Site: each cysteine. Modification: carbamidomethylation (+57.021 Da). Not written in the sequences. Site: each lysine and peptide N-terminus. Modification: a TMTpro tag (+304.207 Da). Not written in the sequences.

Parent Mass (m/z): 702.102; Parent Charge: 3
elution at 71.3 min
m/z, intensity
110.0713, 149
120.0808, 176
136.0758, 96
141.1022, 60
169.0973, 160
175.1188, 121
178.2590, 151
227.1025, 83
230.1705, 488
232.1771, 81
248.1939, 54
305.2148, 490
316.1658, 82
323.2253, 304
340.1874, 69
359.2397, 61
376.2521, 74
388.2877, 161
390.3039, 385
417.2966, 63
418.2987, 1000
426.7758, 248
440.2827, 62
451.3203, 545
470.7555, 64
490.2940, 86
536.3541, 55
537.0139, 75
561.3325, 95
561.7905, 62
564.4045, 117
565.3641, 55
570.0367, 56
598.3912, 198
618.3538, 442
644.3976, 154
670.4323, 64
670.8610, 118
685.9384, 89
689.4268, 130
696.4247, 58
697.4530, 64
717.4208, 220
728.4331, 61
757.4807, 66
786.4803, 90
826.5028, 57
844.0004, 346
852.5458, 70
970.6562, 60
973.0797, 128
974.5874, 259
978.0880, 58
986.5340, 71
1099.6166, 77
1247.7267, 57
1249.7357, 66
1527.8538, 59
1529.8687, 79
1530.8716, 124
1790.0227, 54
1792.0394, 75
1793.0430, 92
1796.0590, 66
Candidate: LPELFETSKK (secure)
Elemental formula: C79[13C]21H165N15[15N]6O26 | Theoretical neutral mass: 2103.2761 Da | Explained intensity: 36% | Bonds covered: 6 of 9 | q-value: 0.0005 | From protein: Immunoglobulin-binding protein 1 (Igbp1, Q61249) | Organism: Mus musculus | Observed mass: 2103.284 Da
Labelled peaks: b1 418.2987, y1 451.3203, whole tag 305.2148, a1 390.3039, y9^2 844.0004, imm(F) 120.0808, b3 644.3976, internal-PEL 340.1874, b4 757.4807, y3 970.6562, p-NH3^3 696.4247, y4^2 536.3541

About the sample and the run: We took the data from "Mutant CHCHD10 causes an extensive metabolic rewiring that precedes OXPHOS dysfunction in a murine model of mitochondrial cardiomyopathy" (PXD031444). Organism of origin: Mus musculus. The sample: material: heart. The protease used was trypsin. Fragmentation was carried out by HCD, with Orbitrap Fusion Lumos as the instrument.